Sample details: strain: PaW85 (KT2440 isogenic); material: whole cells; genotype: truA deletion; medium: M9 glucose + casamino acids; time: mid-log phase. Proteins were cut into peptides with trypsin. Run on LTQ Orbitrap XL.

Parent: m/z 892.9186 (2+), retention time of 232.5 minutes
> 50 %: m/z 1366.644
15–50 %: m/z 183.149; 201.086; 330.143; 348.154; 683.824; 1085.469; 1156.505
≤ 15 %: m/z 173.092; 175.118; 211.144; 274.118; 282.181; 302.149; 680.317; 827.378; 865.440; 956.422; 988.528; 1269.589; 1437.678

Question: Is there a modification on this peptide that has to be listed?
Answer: Nope.

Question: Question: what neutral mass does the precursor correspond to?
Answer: 1783.823 Da = 2 × (m/z − 1.00728).

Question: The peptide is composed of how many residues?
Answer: The peptide has 15 residues.

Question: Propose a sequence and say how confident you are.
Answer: {"EAFAPIAEEFSMTWR": "confident, 99%"}

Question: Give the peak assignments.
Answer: y1 at 175.118 | y5 at 680.317 | y6 at 827.378 | y7 at 956.422 | y8 at 1085.469 | y9 at 1156.505 | y10 at 1269.589 | y11 at 1366.644 | y11++ at 683.824 | y12 at 1437.678 | b2 at 201.086 | b3 at 348.154 | b3-H2O at 330.143 | a2 at 173.092 | internal PI-CO at 183.149 | internal PI at 211.144 | internal API at 282.181

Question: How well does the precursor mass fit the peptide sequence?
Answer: Referenced to the computed m/z of 892.9193, the error is -0.7 ppm.

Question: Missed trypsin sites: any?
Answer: The peptide contains none.